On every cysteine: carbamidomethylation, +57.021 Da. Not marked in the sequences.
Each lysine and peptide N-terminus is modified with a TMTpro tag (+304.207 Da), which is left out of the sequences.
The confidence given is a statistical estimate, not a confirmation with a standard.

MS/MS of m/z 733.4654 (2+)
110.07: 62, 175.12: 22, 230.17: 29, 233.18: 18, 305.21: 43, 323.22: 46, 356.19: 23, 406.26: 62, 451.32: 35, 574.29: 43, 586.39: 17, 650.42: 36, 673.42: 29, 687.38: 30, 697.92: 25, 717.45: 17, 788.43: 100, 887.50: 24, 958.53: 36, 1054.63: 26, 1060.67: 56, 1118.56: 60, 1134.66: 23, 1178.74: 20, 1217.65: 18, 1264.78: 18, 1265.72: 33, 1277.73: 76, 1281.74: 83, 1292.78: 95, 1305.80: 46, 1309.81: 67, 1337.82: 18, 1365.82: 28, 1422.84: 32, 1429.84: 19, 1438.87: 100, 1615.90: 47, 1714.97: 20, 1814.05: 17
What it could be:
- TPLTVAQK, 90%
Modified residues: only the fixed ones; Elemental formula: C54[13C]14H118N12[15N]4O18; Monoisotopic mass: 1464.9161 Da; Precursor mass error: +0.1 ppm; Backbone bonds with an ion: 4 of 7; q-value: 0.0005; Protein match: Exosome complex component 10 (Exosc10, D4A1X2); Protein positions: 672-679; Species: Rattus norvegicus; Neutral mass: 1464.916 Da; Residues whose order the peaks leave open: P2-T4, A6-Q7
Annotated peaks: 305.21 = tag ion, 406.26 = b1+, 451.32 = y1+, 650.42 = y3+, 717.45 = b4+, 1060.67 = y7+

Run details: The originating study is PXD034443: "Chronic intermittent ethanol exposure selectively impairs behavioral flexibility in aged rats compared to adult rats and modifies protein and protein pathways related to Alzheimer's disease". This one is from Rattus norvegicus. Experimental condition: material: hippocampus; time: aged (70 weeks old at start); tmt mix: ethanol gavage and water gavage rats; fraction: 14. Proteolysis: trypsin. Which instrument? Q Exactive HF.